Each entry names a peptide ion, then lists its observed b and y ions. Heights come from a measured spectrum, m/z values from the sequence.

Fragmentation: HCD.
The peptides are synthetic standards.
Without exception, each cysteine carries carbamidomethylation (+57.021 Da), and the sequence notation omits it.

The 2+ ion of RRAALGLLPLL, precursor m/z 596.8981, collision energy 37
132.102(5%) <y1>
245.186(32%) <y2>
313.198(21%) <b6^2>
342.239(76%) <y3>
369.740(63%) <b7^2>
426.282(100%) <b8^2>
455.323(7%) <y4>
474.809(83%) <b9^2>
531.351(35%) <b10^2>
568.368(2%) <b5>
625.389(13%) <b6>
738.473(35%) <b7>
809.549(5%) <y8>
851.557(50%) <b8>
1036.688(1%) <y10>
1061.694(1%) <b10>

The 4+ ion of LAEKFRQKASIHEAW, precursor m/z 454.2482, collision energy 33
185.128(47%) <b2>
205.097(92%) <y1>
276.134(29%) <y2>
314.171(5%) <b3>
373.221(3%) <b6^2>
437.251(4%) <b7^2>
442.266(1%) <b4>
458.242(2%) <y11^3>
470.605(100%) <b12^3>
500.941(5%) <y12^3>
501.298(8%) <b8^2>
513.619(62%) <b13^3>
536.817(3%) <b9^2>
537.298(27%) <b14^3>
542.236(7%) <y4>
543.955(6%) <y13^3>
567.634(26%) <y14^3>
580.333(12%) <b10^2>
589.334(3%) <b5>
636.875(9%) <b11^2>
686.860(10%) <y11^2>
705.404(37%) <b12^2>
750.907(11%) <y12^2>
769.926(2%) <b13^2>
813.389(3%) <y7>
815.428(2%) <y13^2>
1159.658(3%) <b10>

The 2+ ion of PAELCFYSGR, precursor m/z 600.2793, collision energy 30
169.097(68%) <b2>
175.119(5%) <y1>
232.140(5%) <y2>
298.140(75%) <b3>
319.172(14%) <y3>
395.171(3%) <y6^2>
411.224(21%) <b4>
451.713(3%) <y7^2>
482.236(23%) <y4>
571.254(6%) <b5>
629.304(43%) <y5>
718.323(3%) <b6>
789.335(100%) <y6>
902.419(67%) <y7>
1031.462(89%) <y8>
1102.499(69%) <y9>

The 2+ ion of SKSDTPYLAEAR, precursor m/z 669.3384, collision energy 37
175.119(16%) <y1>
216.134(38%) <b2>
246.156(34%) <y2>
303.166(8%) <b3>
375.199(5%) <y3>
410.222(3%) <y7^2>
418.193(8%) <b4>
446.236(14%) <y4>
519.241(4%) <b5>
559.320(11%) <y5>
625.822(3%) <y11^2>
722.383(11%) <y6>
819.436(100%) <y7>
920.484(48%) <y8>
1035.510(21%) <y9>
1122.543(72%) <y10>

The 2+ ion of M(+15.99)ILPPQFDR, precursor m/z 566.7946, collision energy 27
175.119(3%) <y1>
261.127(39%) <b2>
374.211(47%) <b3>
380.193(24%) <y6^2>
436.735(3%) <y7^2>
662.326(7%) <y5>
759.378(100%) <y6>
872.462(27%) <y7>
985.547(1%) <y8>

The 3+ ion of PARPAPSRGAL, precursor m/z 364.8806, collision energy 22
132.102(5%) <y1>
163.103(2%) <b3^2>
169.097(2%) <b2>
211.629(2%) <b4^2>
247.148(22%) <b5^2>
295.674(2%) <b6^2>
300.677(17%) <y6^2>
325.198(3%) <b3>
384.722(2%) <y8^2>
417.241(1%) <b8^2>
462.772(12%) <y9^2>
481.270(17%) <b10^2>
493.288(14%) <b5>
498.291(100%) <y10^2>
503.294(10%) <y5>
600.346(16%) <y6>
768.436(2%) <y8>

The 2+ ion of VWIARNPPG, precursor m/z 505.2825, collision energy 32
173.092(7%) <y2>
270.145(21%) <y3>
286.155(41%) <b2>
370.714(3%) <b6^2>
399.239(3%) <b3>
455.748(3%) <y8^2>
540.289(8%) <y5>
611.326(52%) <y6>
626.377(8%) <b5>
724.410(100%) <y7>
740.420(27%) <b6>
910.489(11%) <y8>

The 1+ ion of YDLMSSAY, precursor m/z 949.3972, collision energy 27
182.081(7%) <y1>
253.118(9%) <y2>
279.098(37%) <b2>
340.150(3%) <y3>
392.182(100%) <b3>
427.182(7%) <y4>
523.222(11%) <b4>
558.223(7%) <y5>
610.254(10%) <b5>
671.307(2%) <y6>
697.286(5%) <b6>
768.323(8%) <b7>

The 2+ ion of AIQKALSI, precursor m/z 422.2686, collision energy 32
132.102(85%) <y1>
185.128(75%) <b2>
219.134(94%) <y2>
313.187(27%) <b3>
330.208(7%) <y6^2>
332.218(4%) <y3>
386.750(6%) <y7^2>
403.255(5%) <y4>
441.282(54%) <b4>
512.319(48%) <b5>
531.350(65%) <y5>
625.403(21%) <b6>
659.409(100%) <y6>
712.435(14%) <b7>
772.493(4%) <y7>

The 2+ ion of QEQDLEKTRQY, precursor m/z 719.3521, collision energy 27
258.108(55%) <b2>
310.140(18%) <y2>
386.167(27%) <b3>
466.241(45%) <y3>
469.259(27%) <y7^2>
501.194(27%) <b4>
526.772(9%) <y8^2>
564.786(18%) <b9^2>
567.289(91%) <y4>
590.801(100%) <y9^2>
614.278(18%) <b5>
628.815(55%) <b10^2>
655.323(45%) <y10^2>
695.383(100%) <y5>
743.321(9%) <b6>
824.426(73%) <y6>
937.510(45%) <y7>
1052.537(45%) <y8>
1180.596(36%) <y9>

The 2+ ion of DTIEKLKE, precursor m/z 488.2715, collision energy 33
148.060(38%) <y1>
217.082(57%) <b2>
276.155(46%) <y2>
330.166(9%) <b3>
380.234(38%) <y6^2>
389.239(29%) <y3>
430.758(18%) <y7^2>
459.209(11%) <b4>
517.334(42%) <y4>
646.377(100%) <y5>
700.388(23%) <b6>
759.461(72%) <y6>